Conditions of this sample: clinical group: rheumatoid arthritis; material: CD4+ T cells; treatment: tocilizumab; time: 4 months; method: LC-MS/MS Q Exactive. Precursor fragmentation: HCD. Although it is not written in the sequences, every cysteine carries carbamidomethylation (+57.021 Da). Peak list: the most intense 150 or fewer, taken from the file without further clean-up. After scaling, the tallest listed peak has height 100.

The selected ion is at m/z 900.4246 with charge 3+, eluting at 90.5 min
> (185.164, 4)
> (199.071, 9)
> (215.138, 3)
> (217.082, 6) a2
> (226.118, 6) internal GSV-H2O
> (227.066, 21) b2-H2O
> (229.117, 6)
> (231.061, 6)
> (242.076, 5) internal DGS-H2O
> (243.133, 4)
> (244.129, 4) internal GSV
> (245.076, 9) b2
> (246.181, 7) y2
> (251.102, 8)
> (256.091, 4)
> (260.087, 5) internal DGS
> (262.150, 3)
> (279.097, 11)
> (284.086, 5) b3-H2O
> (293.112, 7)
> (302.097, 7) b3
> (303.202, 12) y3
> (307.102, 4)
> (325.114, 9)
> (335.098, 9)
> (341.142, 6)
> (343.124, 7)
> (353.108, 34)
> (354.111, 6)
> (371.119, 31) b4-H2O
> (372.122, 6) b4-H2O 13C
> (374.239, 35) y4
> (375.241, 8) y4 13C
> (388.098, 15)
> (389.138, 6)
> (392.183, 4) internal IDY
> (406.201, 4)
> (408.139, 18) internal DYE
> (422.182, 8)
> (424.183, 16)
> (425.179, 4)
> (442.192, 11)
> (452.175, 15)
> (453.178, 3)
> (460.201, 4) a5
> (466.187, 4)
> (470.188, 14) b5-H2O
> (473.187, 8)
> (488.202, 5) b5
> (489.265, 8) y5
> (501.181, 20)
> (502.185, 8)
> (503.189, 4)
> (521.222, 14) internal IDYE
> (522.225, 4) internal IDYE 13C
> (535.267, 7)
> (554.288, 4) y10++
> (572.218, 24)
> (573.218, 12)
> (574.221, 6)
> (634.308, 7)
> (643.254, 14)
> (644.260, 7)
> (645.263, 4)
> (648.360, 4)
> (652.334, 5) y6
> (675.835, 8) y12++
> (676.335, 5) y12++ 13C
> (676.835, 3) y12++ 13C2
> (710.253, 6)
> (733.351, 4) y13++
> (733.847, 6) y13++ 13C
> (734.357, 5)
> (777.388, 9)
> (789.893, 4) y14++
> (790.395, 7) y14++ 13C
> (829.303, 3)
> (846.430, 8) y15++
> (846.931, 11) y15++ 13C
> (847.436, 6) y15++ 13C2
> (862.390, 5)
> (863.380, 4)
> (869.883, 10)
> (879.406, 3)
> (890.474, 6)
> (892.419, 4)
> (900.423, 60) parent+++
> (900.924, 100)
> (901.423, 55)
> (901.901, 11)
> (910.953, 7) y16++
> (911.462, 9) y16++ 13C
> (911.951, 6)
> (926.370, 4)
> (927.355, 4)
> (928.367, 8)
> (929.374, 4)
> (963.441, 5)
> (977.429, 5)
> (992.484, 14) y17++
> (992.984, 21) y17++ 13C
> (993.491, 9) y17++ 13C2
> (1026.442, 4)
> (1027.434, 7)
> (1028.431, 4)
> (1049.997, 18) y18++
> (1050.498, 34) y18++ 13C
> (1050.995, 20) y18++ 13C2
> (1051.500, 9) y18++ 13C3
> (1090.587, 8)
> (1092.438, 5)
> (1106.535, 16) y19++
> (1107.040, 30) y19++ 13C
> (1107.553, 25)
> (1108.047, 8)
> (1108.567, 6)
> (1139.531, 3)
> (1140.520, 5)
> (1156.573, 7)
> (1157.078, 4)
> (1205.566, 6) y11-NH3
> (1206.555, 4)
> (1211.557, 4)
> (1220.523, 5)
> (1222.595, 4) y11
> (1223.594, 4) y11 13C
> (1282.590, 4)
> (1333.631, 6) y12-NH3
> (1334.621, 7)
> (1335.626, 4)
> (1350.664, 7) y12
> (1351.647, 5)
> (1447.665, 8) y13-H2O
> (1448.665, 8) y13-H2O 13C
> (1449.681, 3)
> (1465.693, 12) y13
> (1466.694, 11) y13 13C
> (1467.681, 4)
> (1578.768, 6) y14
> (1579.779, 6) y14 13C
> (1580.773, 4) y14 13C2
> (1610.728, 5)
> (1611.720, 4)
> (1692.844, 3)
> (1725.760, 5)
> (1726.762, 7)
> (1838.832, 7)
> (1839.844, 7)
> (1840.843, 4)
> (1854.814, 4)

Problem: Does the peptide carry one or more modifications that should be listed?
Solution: Negative.

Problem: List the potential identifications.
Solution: EDGSVIDYELIDQDARDLYDAGVK (prob. 99%)

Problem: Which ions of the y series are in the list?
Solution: y2, y3, y4, y5, y6, y10, y11, y12, y13, y14, y15, y16, y17, y18 and y19.

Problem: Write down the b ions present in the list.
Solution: b2, b3 and b5.

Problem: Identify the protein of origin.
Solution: Annexin A2 (ANXA2, P07355), residues 181 to 204.